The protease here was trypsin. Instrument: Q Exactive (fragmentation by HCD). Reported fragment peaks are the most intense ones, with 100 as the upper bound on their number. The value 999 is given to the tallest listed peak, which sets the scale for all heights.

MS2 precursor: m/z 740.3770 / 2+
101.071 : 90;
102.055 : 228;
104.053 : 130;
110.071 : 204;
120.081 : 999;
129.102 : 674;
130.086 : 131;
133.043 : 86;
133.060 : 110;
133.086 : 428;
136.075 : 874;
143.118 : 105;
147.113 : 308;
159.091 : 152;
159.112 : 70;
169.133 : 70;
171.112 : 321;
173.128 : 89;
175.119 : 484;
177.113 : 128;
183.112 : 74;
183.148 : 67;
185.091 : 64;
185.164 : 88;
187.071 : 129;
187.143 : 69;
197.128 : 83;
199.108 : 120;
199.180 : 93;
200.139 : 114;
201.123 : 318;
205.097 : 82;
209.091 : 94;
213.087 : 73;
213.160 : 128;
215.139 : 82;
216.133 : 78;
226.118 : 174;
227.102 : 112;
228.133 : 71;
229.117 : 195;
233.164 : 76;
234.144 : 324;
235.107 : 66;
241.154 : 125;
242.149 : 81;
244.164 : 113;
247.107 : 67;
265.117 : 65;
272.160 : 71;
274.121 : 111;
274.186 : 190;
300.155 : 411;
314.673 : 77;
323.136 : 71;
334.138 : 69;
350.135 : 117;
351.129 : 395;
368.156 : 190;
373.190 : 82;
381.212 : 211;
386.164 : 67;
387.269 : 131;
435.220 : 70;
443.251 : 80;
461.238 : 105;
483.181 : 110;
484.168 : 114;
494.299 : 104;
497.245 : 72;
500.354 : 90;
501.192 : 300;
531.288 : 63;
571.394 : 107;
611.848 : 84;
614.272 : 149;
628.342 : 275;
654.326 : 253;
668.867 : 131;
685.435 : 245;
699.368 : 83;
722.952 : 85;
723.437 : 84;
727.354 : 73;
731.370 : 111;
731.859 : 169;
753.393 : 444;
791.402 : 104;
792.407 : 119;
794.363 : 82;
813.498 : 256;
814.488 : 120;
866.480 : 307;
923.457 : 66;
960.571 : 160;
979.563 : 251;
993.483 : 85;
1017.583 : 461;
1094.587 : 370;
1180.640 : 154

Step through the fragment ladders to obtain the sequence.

Converting the precursor at m/z 740.3770 (2+) to neutral mass gives 1478.739 Da.

y series (read from the C-terminus; start 19.018, water plus a proton):
y1 147.113: +128.095 = K
y2 234.144: +87.031 = S
y3 381.212: +147.068 = F
y4 494.299: +113.087 = L/I
y5 654.326: +160.027 = C(+57.02)
y6 753.393: +99.067 = V
y7 866.480: +113.087 = L/I
y8 979.563: +113.083 = L/I
y9 1094.587: +115.024 = D
MH+ - last y ion: 385.16 = unidentified residues

Reading from the N-terminal end, the b series starts at a proton (1.007):
b ion 386.164: +385.157 = unidentified residues
b ion 501.192: +115.028 = D
b ion 614.272: +113.080 = L/I
b ion 727.354: +113.082 = L/I

Reading, N- to C-terminus: [gap 385.157]DLLVC[Carbamidomethyl]LFSK (unresolved stretches are given as masses). I and L are not distinguished.

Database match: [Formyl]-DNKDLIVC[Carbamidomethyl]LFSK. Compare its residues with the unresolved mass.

[Formyl]-DNK accounts for the 385.157 gap (calc. 385.160).
Whole peptide: calculated 1478.744 Da, measured 1478.739.

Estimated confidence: fairly confident, 90%
What each peak is: y1 (147.113), y2 (234.144), y3 (381.212), y4 (494.299), y5 (654.326), y6 (753.393), y7 (866.480), y8 (979.563), y9 (1094.587), y10++ (611.848), y11++ (668.867), b3 (386.164), b4 (501.192), b5 (614.272), b6 (727.354), y1-H2O (129.102), y1-NH3 (130.086), y2-H2O (216.133), b3-H2O (368.156), b4-H2O (483.181), b4-NH3 (484.168), a6 (699.368), parent-H2O++ (731.370), parent-NH3++ (731.859), int. IVC[Carbamidomethyl] (373.190), Imm-F (120.081), Imm-C(cam) (133.043)